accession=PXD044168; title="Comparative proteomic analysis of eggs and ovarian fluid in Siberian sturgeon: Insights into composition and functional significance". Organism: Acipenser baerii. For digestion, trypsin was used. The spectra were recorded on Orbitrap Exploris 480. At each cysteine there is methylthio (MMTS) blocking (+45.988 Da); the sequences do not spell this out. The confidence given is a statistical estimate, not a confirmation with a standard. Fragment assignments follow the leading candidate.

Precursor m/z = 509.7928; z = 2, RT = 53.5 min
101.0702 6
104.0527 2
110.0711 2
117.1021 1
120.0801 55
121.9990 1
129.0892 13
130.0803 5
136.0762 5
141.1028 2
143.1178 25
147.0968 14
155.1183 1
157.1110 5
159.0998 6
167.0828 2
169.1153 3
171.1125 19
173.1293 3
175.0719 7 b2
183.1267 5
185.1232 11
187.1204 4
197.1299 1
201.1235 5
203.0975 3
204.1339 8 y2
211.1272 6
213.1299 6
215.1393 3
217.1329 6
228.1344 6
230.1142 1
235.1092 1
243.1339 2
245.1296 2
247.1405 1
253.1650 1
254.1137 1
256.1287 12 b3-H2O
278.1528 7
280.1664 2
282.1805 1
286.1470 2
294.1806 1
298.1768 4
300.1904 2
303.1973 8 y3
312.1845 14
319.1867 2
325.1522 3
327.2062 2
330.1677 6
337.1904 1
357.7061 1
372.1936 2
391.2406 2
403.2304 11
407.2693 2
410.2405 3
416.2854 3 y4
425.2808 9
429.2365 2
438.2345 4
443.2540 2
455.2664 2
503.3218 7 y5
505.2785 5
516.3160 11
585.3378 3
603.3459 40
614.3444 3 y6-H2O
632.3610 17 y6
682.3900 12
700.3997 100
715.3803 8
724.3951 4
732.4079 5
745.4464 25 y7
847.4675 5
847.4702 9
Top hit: SSVLESLVGK
Estimated confidence: good, 90%
Modified residues: none
Precursor mass error: +0.4 ppm
Matched intensity: 15%
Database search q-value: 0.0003